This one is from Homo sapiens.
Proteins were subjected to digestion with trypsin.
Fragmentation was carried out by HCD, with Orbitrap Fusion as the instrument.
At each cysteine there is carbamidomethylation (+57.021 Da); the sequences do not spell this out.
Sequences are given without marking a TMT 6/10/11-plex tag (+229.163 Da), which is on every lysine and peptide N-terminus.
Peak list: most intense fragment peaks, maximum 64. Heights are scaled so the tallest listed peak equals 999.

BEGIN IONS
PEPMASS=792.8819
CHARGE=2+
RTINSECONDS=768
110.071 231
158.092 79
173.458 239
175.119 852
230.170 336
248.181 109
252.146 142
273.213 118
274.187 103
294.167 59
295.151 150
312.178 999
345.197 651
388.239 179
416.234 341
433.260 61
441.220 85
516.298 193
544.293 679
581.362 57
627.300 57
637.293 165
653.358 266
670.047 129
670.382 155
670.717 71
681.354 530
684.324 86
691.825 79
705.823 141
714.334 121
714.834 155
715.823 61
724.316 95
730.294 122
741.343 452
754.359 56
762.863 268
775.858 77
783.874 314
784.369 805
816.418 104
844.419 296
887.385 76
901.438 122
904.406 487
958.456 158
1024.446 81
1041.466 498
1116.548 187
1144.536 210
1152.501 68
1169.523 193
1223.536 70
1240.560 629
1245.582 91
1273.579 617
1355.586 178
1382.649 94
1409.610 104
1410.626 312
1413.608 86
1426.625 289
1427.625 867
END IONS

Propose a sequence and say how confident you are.
DAQHYGGWEHR - 0.99

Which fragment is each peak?
  312.178 y2
  175.119 y1
  784.369 precursor-NH3 2+
  544.293 b3
  345.197 b1
  1240.560 y10
  1273.579 b9
  681.354 b4
  1041.466 y8
  904.406 y7
  741.343 y6
  416.234 b2
  230.170 intact tag
  783.874 precursor-H2O 2+
  1410.626 b10
  844.419 b5
  653.358 a4
  110.071 imm(H)
  1144.536 b8
  516.298 a3
  1169.523 y9
  1116.548 a8
  388.239 a2
  637.293 b9 2+
  958.456 b7
  295.151 y2-NH3
  705.823 b10 2+
  901.438 b6
  816.418 a5
  724.316 y6-NH3
  1382.649 a10
  1245.582 a9
  684.324 y5
  441.220 y3
  1024.446 y8-NH3
  158.092 y1-NH3
  887.385 y7-NH3
  1223.536 y10-NH3
  1152.501 y9-NH3
  294.167 y2-H2O
  627.300 y4

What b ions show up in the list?
b1, b2, b3, b4, b5, b6, b7, b8, b9 and b10.

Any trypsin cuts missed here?
Missed cleavages: none.

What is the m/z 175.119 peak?
m/z 175.119, ion y1, the last residue (R), charge 1+.

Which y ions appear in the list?
y1, y2, y3, y4, y5, y6, y7, y8, y9 and y10.